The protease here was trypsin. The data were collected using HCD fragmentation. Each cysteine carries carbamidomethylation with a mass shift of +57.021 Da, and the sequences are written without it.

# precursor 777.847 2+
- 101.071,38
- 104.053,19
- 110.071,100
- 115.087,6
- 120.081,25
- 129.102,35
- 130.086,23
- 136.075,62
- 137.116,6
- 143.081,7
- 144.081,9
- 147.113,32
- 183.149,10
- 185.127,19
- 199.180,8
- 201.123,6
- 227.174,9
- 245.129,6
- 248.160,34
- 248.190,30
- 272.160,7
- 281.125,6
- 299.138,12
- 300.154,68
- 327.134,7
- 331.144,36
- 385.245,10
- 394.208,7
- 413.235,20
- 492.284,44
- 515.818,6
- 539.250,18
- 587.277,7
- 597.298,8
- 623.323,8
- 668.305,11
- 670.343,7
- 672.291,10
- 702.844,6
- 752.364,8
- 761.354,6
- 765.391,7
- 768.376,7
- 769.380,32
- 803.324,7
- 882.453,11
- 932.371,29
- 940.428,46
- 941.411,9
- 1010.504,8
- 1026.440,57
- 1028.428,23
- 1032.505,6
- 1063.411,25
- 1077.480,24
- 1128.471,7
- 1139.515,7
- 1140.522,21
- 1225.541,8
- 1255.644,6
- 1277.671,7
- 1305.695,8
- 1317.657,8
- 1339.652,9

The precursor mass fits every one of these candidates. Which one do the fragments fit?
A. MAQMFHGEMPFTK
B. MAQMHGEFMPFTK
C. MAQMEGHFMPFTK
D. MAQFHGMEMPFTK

D.

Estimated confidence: almost certain, 99%
Peak annotations: {"101.071": "imm Q", "104.053": "imm M", "110.071": "imm H", "120.081": "imm F", "129.102": "y1-H2O", "130.086": "y1-NH3", "147.113": "y1", "245.129": "int PF", "248.160": "y2", "331.144": "b3", "492.284": "y4", "539.250": "y9++", "623.323": "y5", "668.305": "y11-NH3++", "672.291": "b6", "752.364": "y6", "803.324": "b7", "932.371": "b8", "940.428": "y8", "1063.411": "b9", "1077.480": "y9"}